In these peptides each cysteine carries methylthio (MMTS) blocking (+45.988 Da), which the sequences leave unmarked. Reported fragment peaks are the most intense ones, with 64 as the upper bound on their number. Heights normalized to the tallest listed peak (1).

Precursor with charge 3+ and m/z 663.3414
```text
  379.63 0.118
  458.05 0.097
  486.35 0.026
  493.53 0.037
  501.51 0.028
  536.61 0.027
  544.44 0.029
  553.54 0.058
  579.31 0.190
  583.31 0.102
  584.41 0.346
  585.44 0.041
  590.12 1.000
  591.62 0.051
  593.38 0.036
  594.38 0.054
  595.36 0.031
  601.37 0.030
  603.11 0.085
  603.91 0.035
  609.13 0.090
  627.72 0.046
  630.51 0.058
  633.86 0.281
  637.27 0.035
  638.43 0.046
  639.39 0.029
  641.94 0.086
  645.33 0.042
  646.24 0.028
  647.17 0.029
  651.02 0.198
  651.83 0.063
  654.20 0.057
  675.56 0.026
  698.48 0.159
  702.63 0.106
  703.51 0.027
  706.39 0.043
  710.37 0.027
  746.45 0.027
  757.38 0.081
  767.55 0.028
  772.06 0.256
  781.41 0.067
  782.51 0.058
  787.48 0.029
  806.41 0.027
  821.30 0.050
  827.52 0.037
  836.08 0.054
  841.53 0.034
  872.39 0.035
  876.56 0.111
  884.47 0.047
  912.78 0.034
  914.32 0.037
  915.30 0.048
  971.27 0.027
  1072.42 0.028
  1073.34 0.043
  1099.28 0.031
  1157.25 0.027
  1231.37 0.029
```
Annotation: 757.38 (y6); 379.63 (y6^2+); 872.39 (y7); 486.35 (y8^2+); 584.41 (y10^2+); 641.94 (y11^2+); 698.48 (y12^2+); 772.06 (y13^2+); 836.08 (y14^2+); 884.47 (y15^2+); 590.12 (y15^3+); 609.13 (y16^3+); 593.38 (b5); 706.39 (b6); 821.30 (b7); 603.11 (y16-H2O^3+)
Proposed peptide: YGPQFIDPVVDPQEQKK
P(correct): 99%
PTMs: none
Elemental formula: C91H138N22O28
Calculated monoisotopic mass: 1987.0051 Da
Bond coverage: 10 of 16

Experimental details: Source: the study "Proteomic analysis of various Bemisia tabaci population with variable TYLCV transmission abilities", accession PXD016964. Sampled organism(s): Bemisia tabaci. Recorded for this sample: material: whole adult insects; medium: cotton seedlings. Protease: trypsin. Source instrument: LTQ Orbitrap Velos. Fragment m/z values are accurate only to about 0.5.